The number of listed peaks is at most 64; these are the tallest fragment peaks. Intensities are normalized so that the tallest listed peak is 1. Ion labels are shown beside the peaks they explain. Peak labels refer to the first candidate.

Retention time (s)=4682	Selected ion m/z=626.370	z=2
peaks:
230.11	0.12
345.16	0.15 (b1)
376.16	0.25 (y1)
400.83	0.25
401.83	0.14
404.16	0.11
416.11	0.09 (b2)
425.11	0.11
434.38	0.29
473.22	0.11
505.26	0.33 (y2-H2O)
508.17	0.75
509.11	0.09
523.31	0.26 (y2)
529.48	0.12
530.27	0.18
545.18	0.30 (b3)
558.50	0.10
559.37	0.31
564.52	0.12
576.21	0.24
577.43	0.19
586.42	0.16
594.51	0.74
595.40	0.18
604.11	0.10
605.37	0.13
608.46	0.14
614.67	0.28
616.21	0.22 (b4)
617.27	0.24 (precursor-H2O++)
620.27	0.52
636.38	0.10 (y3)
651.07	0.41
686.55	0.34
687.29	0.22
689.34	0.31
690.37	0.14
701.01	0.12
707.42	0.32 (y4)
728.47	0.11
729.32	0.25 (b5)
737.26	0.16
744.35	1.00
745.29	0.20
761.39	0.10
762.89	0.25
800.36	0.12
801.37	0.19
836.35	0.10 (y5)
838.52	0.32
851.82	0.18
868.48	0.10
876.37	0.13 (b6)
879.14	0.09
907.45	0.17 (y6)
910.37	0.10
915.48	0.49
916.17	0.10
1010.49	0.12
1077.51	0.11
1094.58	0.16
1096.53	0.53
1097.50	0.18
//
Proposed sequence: (tmt)-DAEALFK(tmt) [probable, 90%]
Modifications: a TMT 6/10/11-plex tag on the N-terminus and a TMT 6/10/11-plex tag on K7 | Theoretical neutral mass: 1250.7276 Da | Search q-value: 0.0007 | Protein match: Caspase-7 (CASP7, P55210) | Location: 93-99 | Taxon: Homo sapiens | Precursor neutral mass: 1250.725 Da | Stretches of unproven order: none

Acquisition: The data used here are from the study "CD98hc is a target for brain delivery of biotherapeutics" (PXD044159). Origin (species): Homo sapiens. Proteolysis was carried out with trypsin. Setup: Orbitrap Fusion, CID. Low-resolution MS/MS; allow 0.5 m/z on fragment masses.